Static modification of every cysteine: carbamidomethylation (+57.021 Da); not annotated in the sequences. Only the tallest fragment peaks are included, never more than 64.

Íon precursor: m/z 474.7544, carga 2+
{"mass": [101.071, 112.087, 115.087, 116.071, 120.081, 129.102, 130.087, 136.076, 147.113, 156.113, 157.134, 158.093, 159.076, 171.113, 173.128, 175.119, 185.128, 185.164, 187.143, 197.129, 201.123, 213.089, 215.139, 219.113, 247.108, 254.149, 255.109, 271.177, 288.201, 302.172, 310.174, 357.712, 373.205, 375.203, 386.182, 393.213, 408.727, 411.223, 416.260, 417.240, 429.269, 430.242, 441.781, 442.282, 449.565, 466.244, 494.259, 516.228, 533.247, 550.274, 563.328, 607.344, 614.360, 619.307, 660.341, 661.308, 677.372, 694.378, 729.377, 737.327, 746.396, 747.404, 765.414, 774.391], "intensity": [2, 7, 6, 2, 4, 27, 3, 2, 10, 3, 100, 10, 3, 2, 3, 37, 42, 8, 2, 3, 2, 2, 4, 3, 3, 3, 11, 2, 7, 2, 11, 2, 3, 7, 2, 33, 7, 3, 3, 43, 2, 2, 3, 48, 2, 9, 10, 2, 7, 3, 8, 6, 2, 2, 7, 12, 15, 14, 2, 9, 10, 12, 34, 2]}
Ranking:
1. DRNFQLR - high, 99%
Modifications: none | Molecular formula: C40H65N15O12 | Precursor error: +0.6 ppm | Share of listed intensity explained: 32% | Backbone bonds with an ion: 6 of 6 | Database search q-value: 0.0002 | Protein: Glycerate kinase (GLYCTK, Q8IVS8) | Organism: Homo sapiens | Measured neutral mass: 947.494 Da | Residues the ladder does not order: none
Peak annotations: 417.240: y6 2+, 175.119: y1, 677.372: y5, 661.308: b5, 255.109: b2-NH3, 746.396: a6, 158.093: y1-NH3, 466.244: p-NH3 2+, 563.328: y4, 408.727: y6-NH3 2+, 288.201: y2, 112.087: imm R-NH3, 533.247: b4, 660.341: y5-NH3, 120.081: imm F, 416.260: y3, 386.182: b3, 271.177: y2-NH3, 774.391: b6, 516.228: b4-NH3, 101.071: imm Q

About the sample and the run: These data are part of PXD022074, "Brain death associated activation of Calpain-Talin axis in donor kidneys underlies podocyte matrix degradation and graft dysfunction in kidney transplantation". Material from Homo sapiens was analysed. Experimental condition: run type: fraction series; material: kidney cortex biopsy, pooled; fraction: gel slice 13. Protein cleavage by trypsin. MS instrument: Q Exactive HF.